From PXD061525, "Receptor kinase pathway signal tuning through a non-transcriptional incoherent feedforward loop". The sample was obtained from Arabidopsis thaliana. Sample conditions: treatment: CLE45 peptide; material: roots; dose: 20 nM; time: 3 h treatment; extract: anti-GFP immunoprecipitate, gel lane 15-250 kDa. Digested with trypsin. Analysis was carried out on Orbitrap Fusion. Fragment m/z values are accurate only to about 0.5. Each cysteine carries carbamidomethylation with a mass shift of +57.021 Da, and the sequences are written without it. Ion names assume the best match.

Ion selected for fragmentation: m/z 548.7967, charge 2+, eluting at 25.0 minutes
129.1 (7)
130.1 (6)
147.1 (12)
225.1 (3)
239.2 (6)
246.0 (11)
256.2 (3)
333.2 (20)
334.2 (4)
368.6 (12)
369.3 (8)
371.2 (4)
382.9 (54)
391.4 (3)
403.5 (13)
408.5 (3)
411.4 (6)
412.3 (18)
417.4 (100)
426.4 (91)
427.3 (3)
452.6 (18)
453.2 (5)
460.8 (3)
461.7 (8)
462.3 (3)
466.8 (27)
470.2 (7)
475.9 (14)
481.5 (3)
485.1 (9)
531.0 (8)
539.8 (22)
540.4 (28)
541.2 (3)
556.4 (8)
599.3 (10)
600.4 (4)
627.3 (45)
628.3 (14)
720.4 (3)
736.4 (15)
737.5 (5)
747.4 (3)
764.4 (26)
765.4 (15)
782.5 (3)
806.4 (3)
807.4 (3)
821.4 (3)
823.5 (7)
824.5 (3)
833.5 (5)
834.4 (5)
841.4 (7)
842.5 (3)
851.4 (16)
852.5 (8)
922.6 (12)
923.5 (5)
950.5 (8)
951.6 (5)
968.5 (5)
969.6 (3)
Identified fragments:
417.4 → b8-H2O 2+
426.4 → b8 2+
382.9 → b7 2+
627.3 → b6
764.4 → b7
539.8 → p-H2O 2+
333.2 → y3
412.3 → y8-H2O 2+
851.4 → b8
736.4 → a7
765.4 → b7 M+1
628.3 → b6 M+1
475.9 → b9 2+
147.1 → y1
246.0 → y2
599.3 → a6
485.1 → b4
852.5 → b8 M+1
950.5 → b9
556.4 → b5
470.2 → y4
841.4 → y8
129.1 → y1-H2O
239.2 → b2-NH3
453.2 → y4-NH3
834.4 → b8-NH3
833.5 → b8-H2O
951.6 → b9 M+1
371.2 → b3
842.5 → y8 M+1
747.4 → b7-NH3
256.2 → b2
Candidate peptides:
* VRDNAAHSVK, firm
PTMs: none; Theoretical neutral mass: 1095.5785 Da; Share of listed intensity explained: 72%; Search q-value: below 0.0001; Observed mass: 1095.579 Da; Order taken from the database: V1-R2